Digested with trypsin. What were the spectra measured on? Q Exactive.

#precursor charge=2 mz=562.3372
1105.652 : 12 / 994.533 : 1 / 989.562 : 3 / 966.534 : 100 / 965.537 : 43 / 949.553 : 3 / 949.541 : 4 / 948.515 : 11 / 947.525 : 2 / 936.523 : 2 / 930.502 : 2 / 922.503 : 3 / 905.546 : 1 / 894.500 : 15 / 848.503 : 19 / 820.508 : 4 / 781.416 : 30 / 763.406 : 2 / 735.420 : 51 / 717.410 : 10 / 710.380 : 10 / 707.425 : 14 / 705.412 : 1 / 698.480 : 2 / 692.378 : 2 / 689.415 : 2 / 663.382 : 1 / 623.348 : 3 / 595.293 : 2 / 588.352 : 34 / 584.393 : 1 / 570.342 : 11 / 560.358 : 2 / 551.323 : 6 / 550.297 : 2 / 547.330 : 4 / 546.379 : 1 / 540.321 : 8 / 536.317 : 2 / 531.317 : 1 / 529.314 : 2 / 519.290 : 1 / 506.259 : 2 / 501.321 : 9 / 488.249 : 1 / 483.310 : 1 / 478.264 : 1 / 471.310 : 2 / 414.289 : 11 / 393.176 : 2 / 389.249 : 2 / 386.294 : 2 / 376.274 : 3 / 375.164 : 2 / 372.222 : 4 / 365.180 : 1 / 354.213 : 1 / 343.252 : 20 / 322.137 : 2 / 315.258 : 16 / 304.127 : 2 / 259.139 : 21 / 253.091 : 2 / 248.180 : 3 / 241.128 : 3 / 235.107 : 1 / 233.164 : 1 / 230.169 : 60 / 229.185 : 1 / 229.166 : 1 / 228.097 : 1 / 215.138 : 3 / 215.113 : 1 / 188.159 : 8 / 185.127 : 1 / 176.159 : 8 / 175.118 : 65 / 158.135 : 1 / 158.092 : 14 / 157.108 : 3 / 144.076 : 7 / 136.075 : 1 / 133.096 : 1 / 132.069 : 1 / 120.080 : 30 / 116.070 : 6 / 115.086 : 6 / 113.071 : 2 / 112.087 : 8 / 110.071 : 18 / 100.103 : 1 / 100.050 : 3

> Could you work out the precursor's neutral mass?
M = (m/z − 1.00728) × 2 = 1122.660 Da.

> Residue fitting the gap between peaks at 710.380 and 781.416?
The interval measures 71.036 and matches alanine (A), residue mass 71.037.

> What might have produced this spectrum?
[TMT6plex]-LASSFITR
Chance of being right: 99%

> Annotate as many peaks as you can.
175.12 → y1
389.25 → y3
536.32 → y4
623.35 → y5
710.38 → y6
781.42 → y7
343.25 → b1
414.29 → b2
501.32 → b3
588.35 → b4
735.42 → b5
848.50 → b6
949.55 → b7
157.11 → y1-H2O
158.09 → y1-NH3
259.14 → y2-NH3
372.22 → y3-NH3
519.29 → y4-NH3
763.41 → y7-H2O
483.31 → b3-H2O
570.34 → b4-H2O
717.41 → b5-H2O
315.26 → a1
386.29 → a2
560.36 → a4
707.43 → a5
820.51 → a6
215.14 → int. IT
235.11 → int. SF
304.13 → int. SSF-H2O
322.14 → int. SSF
393.18 → int. ASSF
112.09 → immonium R-NH3
120.08 → immonium F
230.17 → whole tag